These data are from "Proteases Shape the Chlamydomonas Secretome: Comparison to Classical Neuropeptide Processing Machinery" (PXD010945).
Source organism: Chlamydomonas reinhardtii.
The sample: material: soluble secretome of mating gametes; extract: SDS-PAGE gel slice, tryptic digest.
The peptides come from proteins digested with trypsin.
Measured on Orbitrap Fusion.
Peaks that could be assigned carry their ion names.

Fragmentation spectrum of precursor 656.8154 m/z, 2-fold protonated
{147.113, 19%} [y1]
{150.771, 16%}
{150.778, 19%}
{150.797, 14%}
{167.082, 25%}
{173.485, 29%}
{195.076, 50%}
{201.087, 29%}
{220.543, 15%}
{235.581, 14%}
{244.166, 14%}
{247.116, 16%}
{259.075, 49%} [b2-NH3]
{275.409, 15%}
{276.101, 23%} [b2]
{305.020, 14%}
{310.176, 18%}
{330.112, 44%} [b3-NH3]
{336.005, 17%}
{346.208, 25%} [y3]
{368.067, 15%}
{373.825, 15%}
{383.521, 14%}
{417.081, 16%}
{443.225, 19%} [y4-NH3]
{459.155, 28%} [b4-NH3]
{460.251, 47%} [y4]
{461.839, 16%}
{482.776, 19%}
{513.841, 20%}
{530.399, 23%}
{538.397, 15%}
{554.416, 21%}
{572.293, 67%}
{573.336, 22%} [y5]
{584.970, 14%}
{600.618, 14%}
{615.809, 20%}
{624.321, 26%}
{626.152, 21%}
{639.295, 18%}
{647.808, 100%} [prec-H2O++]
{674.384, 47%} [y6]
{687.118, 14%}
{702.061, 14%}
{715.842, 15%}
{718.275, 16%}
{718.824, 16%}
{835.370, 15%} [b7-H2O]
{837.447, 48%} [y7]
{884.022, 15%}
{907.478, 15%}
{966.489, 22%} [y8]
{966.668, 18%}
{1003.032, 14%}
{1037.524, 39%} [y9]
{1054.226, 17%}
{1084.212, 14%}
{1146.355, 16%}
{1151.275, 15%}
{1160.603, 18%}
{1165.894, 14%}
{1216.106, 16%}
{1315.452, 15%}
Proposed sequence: QM(ox)AEYTINAQK, probability 0.99
Modified residues: oxidation on M2
Formula: C55H89N15O20S
Calculated monoisotopic mass: 1311.6129 Da
Error: +2.5 ppm
Matched intensity: 37%
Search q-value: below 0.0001